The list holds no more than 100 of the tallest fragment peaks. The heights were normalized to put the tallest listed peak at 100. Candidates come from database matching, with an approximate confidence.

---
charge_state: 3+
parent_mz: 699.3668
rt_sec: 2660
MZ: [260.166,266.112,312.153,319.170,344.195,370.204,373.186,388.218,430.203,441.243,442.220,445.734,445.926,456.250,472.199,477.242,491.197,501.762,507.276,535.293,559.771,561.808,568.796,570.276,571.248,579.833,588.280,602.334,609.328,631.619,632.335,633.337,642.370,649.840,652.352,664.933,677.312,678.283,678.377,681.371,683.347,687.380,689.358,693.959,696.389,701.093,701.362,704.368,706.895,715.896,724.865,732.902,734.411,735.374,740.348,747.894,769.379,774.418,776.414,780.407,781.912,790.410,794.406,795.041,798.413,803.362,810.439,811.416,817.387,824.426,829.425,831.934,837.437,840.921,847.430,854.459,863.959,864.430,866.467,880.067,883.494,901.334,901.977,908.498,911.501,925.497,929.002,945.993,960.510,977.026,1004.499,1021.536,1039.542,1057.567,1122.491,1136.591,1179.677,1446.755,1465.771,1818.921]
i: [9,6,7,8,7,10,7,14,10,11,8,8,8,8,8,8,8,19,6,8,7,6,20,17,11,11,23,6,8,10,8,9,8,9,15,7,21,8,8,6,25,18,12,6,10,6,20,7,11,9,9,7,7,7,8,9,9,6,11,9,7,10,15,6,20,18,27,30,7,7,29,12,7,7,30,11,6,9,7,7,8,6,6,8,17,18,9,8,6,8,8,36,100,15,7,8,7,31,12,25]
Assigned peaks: 373.19 = PFQ internal, 388.22 = y3, 535.29 = y4, 568.80 = b11++, 632.34 = y5, 689.36 = y6, 696.39 = PEKLDL internal, 704.37 = b14++, 732.90 = b15++, 790.41 = y7, 794.41 = b8-H2O, 829.43 = y8-H2O, 847.43 = y8, 925.50 = b9, 960.51 = y9, 1021.54 = b10-H2O, 1039.54 = b10, 1057.57 = y10, 1136.59 = b11, 1446.76 = b15-H2O, 1818.92 = b18-H2O
Peptide: AGTPEKLDLNPIGTGPFQLQ
Match probability: 90%
Competing matches: none in contention
PTMs: none
Calculated monoisotopic mass: 2095.0950 Da
Mass error: -7.8 ppm
Explained intensity: 34%
Bond coverage: 9 of 19
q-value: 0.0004
Protein's organism: Escherichia coli
Residues the ladder does not order: A1-L9, Q18-Q20

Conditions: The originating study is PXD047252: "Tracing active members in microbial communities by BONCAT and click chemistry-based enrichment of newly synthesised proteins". Species in the dataset: Saccharomyces cerevisiae and Escherichia coli str. K-12 substr. W3110. Recorded for this sample: extract: newly synthesised protein eluate (amino acid-blocked streptavidin beads). Digestion of the proteins employed trypsin. The instrument used was Bruker Daltonics timsTOF series.